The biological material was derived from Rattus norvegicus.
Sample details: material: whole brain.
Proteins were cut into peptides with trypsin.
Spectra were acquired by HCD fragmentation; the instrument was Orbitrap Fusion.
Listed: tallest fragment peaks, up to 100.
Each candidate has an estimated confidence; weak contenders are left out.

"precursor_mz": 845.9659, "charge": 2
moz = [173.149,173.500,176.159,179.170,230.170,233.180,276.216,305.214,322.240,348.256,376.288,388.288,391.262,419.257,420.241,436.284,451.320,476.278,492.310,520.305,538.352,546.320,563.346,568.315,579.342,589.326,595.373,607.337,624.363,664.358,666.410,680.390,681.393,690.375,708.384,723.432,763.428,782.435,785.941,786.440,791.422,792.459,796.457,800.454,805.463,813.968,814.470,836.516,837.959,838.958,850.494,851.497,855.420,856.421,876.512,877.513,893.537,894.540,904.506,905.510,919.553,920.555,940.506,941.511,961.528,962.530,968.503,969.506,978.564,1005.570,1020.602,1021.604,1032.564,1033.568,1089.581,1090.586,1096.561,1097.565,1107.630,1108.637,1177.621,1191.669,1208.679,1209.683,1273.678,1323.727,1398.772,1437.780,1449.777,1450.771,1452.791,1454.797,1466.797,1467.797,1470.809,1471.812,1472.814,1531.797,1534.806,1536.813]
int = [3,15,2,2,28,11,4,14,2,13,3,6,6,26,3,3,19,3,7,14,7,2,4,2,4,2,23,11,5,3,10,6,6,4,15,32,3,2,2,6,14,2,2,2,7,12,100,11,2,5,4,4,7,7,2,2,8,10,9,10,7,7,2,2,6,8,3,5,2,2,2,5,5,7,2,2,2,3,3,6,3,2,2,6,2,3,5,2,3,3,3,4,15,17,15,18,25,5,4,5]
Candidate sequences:
1) [TMTpro]-NTSTM[Oxidation]IGAGSK[TMTpro]	almost certain
Mods: a TMTpro tag on the N-terminus, oxidation on M5 and a TMTpro tag on K11
Precursor mass error: -2.6 ppm
Bonds covered: 10 of 10
Fragment matches: 305.214 = whole tag, 391.262 = a1, 419.257 = b1, 451.320 = y1, 492.310 = a2, 520.305 = b2, 538.352 = y2, 579.342 = a3, 589.326 = b3-H2O, 595.373 = y3, 607.337 = b3, 666.410 = y4, 680.390 = a4, 690.375 = b4-H2O, 708.384 = b4, 723.432 = y5, 791.422 = b5-CH4SO, 813.968 = precursor-CH4SO++, 836.516 = y6, 855.420 = b5, 856.421 = b5 13C, 904.506 = b6-CH4SO, 905.510 = b6-CH4SO 13C, 919.553 = y7-CH4SO, 920.555 = y7-CH4SO 13C, 940.506 = a6, 941.511 = a6 13C, 961.528 = b7-CH4SO, 968.503 = b6, 1020.602 = y8-CH4SO, 1032.564 = b8-CH4SO, 1089.581 = b9-CH4SO, 1090.586 = b9-CH4SO 13C, 1096.561 = b8, 1107.630 = y9-CH4SO, 1208.679 = y10-CH4SO